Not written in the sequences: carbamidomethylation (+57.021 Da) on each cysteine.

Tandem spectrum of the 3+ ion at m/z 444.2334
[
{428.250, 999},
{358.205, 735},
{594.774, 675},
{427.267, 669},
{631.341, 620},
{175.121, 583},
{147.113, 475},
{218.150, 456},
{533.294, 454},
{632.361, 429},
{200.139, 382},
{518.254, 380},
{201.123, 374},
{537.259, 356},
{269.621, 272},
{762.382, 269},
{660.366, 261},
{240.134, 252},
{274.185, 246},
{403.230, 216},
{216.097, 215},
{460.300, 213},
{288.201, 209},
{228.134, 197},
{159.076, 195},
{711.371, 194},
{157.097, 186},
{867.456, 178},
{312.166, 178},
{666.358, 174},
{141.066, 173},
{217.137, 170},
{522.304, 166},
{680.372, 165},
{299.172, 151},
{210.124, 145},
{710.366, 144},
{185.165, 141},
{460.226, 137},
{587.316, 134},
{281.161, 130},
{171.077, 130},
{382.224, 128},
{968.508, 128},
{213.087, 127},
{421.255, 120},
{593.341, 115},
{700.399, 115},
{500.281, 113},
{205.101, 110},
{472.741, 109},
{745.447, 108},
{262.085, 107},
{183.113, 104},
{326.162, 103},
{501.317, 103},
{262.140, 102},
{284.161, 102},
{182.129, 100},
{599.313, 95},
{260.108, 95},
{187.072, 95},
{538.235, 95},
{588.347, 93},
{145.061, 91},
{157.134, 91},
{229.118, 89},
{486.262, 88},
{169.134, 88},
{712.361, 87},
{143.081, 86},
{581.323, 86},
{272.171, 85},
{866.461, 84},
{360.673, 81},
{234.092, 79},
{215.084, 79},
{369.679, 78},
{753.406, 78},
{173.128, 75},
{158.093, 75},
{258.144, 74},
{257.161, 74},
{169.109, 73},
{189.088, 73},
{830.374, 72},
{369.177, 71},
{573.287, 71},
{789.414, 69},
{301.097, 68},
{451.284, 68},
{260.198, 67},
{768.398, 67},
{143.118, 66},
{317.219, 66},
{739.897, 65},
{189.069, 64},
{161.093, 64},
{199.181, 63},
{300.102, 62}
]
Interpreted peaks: 175.121 y1, 274.185 y2, 421.255 y3, 522.304 y4, 593.341 y5, 680.372 y6, 205.101 b3^2, 538.235 b4, 269.621 b4^2, 326.162 b5^2, 369.679 b6^2, 158.093 y1-17, 257.161 y2-17, 360.673 b6-18^2
Match: HRDELSATFVR - high, 90%
Modified residues: none
Formula: C57H91N19O18
Calculated monoisotopic mass: 1329.6789 Da
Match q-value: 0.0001
Source protein: Asp-tRNA Asn / Glu-tRNA Gln amidotransferase A subunit or related amidase (gatA, Q1LMH7)
Protein positions: 332-342
Taxon: Cupriavidus metallidurans
Measured neutral mass: 1329.678 Da

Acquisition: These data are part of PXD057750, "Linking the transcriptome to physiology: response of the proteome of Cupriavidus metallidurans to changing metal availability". Sampled organism(s): Cupriavidus metallidurans CH34. Experimental condition: medium: Tris-buffered mineral salt medium with sodium gluconate. Protease used: trypsin. Which instrument and fragmentation? Orbitrap Exploris 480 and HCD.